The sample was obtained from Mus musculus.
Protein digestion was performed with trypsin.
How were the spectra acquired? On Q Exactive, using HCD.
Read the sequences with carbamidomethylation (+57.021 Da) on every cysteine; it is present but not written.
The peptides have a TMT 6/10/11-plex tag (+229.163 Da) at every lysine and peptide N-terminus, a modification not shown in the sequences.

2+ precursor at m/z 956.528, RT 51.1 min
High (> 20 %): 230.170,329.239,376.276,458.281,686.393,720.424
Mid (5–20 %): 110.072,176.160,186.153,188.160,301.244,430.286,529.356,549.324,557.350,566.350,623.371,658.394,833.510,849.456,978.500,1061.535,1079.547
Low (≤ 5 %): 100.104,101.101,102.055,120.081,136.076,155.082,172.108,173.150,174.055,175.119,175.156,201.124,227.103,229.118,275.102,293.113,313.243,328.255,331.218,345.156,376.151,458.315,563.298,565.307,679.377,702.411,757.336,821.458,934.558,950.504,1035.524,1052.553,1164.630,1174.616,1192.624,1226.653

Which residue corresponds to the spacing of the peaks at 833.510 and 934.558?
The distance between the peaks is 101.048, which fits the residue mass of threonine (T), 101.048.

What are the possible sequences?
VEVEYETLPGW[+3.9949]K [90%]

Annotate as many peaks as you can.
| m/z | ion |
|---|---|
| 376.276 | y1 |
| 566.350 | y2 |
| 623.371 | y3 |
| 720.424 | y4 |
| 833.510 | y5 |
| 934.558 | y6 |
| 1226.653 | y8 |
| 329.239 | b1 |
| 458.281 | b2 |
| 557.350 | b3 |
| 686.393 | b4 |
| 849.456 | b5 |
| 978.500 | b6 |
| 1079.547 | b7 |
| 1192.624 | b8 |
| 549.324 | y2-NH3 |
| 702.411 | y4-H2O |
| 1061.535 | b7-H2O |
| 1174.616 | b8-H2O |
| 301.244 | a1 |
| 430.286 | a2 |
| 529.356 | a3 |
| 658.394 | a4 |
| 821.458 | a5 |
| 950.504 | a6 |
| 1164.630 | a8 |
| 155.082 | internal PG |
| 201.124 | internal EV-CO |
| 229.118 | internal EV |
| 275.102 | internal EY-H2O |
| 293.113 | internal EY |
| 345.156 | internal PGW[+3.9949] |
| 102.055 | imm. E |
| 136.076 | imm. Y |
| 230.170 | intact tag |

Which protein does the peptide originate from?
Adenylosuccinate synthetase isozyme 1 (Adss1, P28650), residues 399 to 410.